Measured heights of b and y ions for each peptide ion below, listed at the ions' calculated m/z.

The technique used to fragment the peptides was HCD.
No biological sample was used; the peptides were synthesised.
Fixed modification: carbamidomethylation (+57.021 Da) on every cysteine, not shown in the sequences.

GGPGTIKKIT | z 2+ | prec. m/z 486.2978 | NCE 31
#1 115.050, 5 <b2>
#2 120.066, 36 <y1>
#3 212.103, 9 <b3>
#4 233.150, 19 <y2>
#5 269.124, 13 <b4>
#6 352.239, 5 <y6(2+)>
#7 361.245, 24 <y3>
#8 370.172, 9 <b5>
#9 380.750, 7 <y7(2+)>
#10 426.769, 51 <b9(2+)>
#11 429.276, 100 <y8(2+)>
#12 457.787, 20 <y9(2+)>
#13 483.256, 9 <b6>
#14 489.340, 19 <y4>
#15 602.424, 10 <y5>
#16 611.351, 6 <b7>
#17 703.471, 9 <y6>
#18 739.446, 54 <b8>
#19 760.493, 22 <y7>
#20 852.530, 14 <b9>

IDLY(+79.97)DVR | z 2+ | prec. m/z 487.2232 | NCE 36
#1 175.119, 30 <y1>
#2 229.118, 25 <b2>
#3 274.187, 100 <y2>
#4 389.214, 4 <y3>
#5 632.244, 32 <y4>
#6 745.328, 40 <y5>
#7 860.355, 83 <y6>

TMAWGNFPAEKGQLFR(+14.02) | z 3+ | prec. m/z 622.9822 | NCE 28
#1 189.135, 5 <y1>
#2 233.095, 51 <b2>
#3 304.133, 21 <b3>
#4 336.203, 2 <y2>
#5 449.287, 2 <y3>
#6 481.775, 2 <y8(2+)>
#7 490.212, 3 <b4>
#8 530.301, 40 <y9(2+)>
#9 577.346, 2 <y4>
#10 603.835, 17 <y10(2+)>
#11 634.367, 16 <y5>
#12 660.857, 9 <y11(2+)>
#13 689.367, 83 <y12(2+)>
#14 762.462, 9 <y6>
#15 782.407, 63 <y13(2+)>
#16 817.926, 100 <y14(2+)>
#17 883.446, 3 <y15(2+)>
#18 891.505, 5 <y7>
#19 962.542, 6 <y8>
#20 1059.595, 52 <y9>
#21 1206.663, 4 <y10>
#22 1377.727, 3 <y12>

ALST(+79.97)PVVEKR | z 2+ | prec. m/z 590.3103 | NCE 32
#1 175.119, 16 <y1>
#2 185.128, 46 <b2>
#3 272.160, 7 <b3>
#4 303.214, 23 <y2>
#5 364.227, 28 <y6(2+)>
#6 498.250, 10 <y8(2+)>
#7 531.325, 16 <y4>
#8 554.792, 5 <y9(2+)>
#9 630.393, 8 <y5>
#10 727.446, 100 <y6>
#11 995.492, 19 <y8>

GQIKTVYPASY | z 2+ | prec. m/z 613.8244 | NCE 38
#1 182.081, 100 <y1>
#2 186.087, 62 <b2>
#3 269.113, 83 <y2>
#4 299.171, 16 <b3>
#5 340.150, 4 <y3>
#6 427.266, 5 <b4>
#7 437.203, 30 <y4>
#8 444.253, 2 <b8(2+)>
#9 528.314, 15 <b5>
#10 600.266, 6 <y5>
#11 627.382, 27 <b6>
#12 790.446, 52 <b7>
#13 928.477, 3 <y8>
#14 958.536, 5 <b9>

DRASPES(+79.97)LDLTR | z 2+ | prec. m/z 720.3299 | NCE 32
#1 175.119, 61 <y1>
#2 272.135, 15 <b2>
#3 276.167, 15 <y2>
#4 343.172, 10 <b3>
#5 389.251, 100 <y3>
#6 430.204, 35 <b4>
#7 504.278, 14 <y4>
#8 617.362, 29 <y5>
#9 1010.455, 12 <y8>
#10 1051.409, 11 <b9>

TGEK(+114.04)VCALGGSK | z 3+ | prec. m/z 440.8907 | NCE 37
#1 147.113, 29 <y1>
#2 159.076, 23 <b2>
#3 231.140, 1 <y5(2+)>
#4 234.145, 26 <y2>
#5 265.632, 3 <b4(2+)>
#6 288.119, 11 <b3>
#7 291.166, 25 <y3>
#8 315.166, 14 <b5(2+)>
#9 348.188, 100 <y4>
#10 461.272, 55 <y5>
#11 530.257, 16 <b4>
#12 532.309, 45 <y6>
#13 629.325, 12 <b5>
#14 692.340, 35 <y7>
#15 791.408, 10 <y8>
#16 860.393, 2 <b7>

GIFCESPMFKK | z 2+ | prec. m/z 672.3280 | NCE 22
#1 147.113, 11 <y1>
#2 171.113, 8 <b2>
#3 275.208, 8 <y2>
#4 318.181, 8 <b3>
#5 422.276, 5 <y3>
#6 478.212, 2 <b4>
#7 513.741, 14 <y8(2+)>
#8 587.275, 100 <y9(2+)>
#9 607.254, 5 <b5>
#10 643.817, 10 <y10(2+)>
#11 650.369, 13 <y5>
#12 694.286, 6 <b6>
#13 737.401, 18 <y6>
#14 866.444, 15 <y7>
#15 922.380, 2 <b8>
#16 1026.475, 21 <y8>
#17 1069.448, 6 <b9>
#18 1173.543, 16 <y9>

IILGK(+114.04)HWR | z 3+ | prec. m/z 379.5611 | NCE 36
#1 175.119, 100 <y1>
#2 227.175, 9 <b2>
#3 249.632, 10 <y3(2+)>
#4 361.198, 42 <y2>
#5 370.701, 25 <y4(2+)>
#6 399.212, 13 <y5(2+)>
#7 455.754, 12 <y6(2+)>
#8 498.257, 50 <y3>
#9 740.395, 22 <y4>
#10 797.417, 70 <y5>
#11 910.501, 18 <y6>

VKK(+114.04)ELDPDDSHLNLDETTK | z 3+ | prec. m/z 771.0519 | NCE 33
#1 147.113, 34 <y1>
#2 228.171, 15 <b2>
#3 248.160, 20 <y2>
#4 349.208, 20 <y3>
#5 470.309, 16 <b3>
#6 478.251, 20 <y4>
#7 535.777, 15 <y9(2+)>
#8 579.293, 32 <y10(2+)>
#9 636.807, 16 <y11(2+)>
#10 689.833, 11 <b11(2+)>
#11 706.362, 17 <y6>
#12 742.847, 100 <y13(2+)>
#13 746.376, 11 <b12(2+)>
#14 803.397, 17 <b13(2+)>
#15 820.405, 45 <y7>
#16 827.462, 52 <b6>
#17 917.453, 16 <b15(2+)>
#18 933.489, 54 <y8>
#19 1039.542, 15 <b8>
#20 1042.493, 24 <y17(2+)>
#21 1154.569, 15 <b9>
#22 1157.580, 13 <y10>
#23 1484.686, 16 <y13>

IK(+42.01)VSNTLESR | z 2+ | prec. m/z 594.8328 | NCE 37
#1 175.119, 6 <y1>
#2 262.151, 19 <y2>
#3 284.197, 41 <b2>
#4 383.265, 4 <b3>
#5 391.194, 4 <y3>
#6 504.278, 4 <y4>
#7 538.291, 1 <y9(2+)>
#8 605.325, 6 <y5>
#9 719.368, 9 <y6>
#10 806.400, 72 <y7>
#11 905.469, 100 <y8>
#12 1075.574, 15 <y9>